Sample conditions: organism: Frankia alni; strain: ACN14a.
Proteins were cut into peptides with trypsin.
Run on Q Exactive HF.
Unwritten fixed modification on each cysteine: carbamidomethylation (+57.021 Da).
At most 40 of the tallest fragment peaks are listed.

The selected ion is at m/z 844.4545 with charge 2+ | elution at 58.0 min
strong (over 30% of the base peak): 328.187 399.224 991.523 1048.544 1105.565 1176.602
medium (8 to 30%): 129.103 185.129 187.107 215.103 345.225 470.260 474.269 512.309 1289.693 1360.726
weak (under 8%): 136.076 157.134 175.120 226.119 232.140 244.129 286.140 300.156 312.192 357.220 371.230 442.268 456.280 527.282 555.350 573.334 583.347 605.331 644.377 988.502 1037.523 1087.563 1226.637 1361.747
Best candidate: DVIALAGGPSYAVELGR (confident, 99%)
Modifications: none | Calculated monoisotopic mass: 1686.8941 Da | Bonds covered: 13 of 16 | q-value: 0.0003 | Stretches of unproven order: D1-V2, P9-Y11
Explained peaks:
136.076: immonium Y
157.134: internal IA-CO
175.120: y1
185.129: internal IA
187.107: a2
215.103: b2
232.140: y2
300.156: internal AVE
328.187: b3
345.225: y3
371.230: a4
399.224: b4
474.269: y4
512.309: b5
555.350: a6
573.334: y5
583.347: b6
644.377: y6
991.523: y9
1048.544: y10
1087.563: y11-H2O
1105.565: y11
1176.602: y12
1289.693: y13
1360.726: y14